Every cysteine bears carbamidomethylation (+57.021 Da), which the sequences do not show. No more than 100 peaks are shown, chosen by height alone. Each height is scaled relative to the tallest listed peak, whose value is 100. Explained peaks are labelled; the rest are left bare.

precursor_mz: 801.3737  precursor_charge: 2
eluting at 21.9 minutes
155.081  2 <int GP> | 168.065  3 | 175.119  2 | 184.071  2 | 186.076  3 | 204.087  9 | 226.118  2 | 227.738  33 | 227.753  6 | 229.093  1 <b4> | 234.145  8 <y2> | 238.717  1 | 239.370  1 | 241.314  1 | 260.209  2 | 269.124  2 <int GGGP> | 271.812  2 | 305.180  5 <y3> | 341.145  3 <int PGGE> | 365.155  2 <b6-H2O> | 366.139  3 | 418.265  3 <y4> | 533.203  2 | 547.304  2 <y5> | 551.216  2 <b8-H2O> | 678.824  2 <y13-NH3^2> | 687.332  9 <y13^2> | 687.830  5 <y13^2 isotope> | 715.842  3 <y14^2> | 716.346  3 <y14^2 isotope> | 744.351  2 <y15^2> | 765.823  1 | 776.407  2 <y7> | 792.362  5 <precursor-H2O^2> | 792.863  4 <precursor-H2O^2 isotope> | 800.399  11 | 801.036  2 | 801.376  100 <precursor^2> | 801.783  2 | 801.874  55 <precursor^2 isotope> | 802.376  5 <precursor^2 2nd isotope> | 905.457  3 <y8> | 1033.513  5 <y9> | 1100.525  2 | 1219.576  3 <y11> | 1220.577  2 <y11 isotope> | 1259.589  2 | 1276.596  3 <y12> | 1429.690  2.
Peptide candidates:
#1 GGGGPGGEQETQELASK (99%)
Modifications: none
Molecular formula: C64H104N20O28
Precursor error: -0.0 ppm
Share of listed intensity explained: 72%
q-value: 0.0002
Neutral mass: 1600.733 Da

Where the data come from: Protease used: trypsin. Tandem mass spectra were obtained by HCD.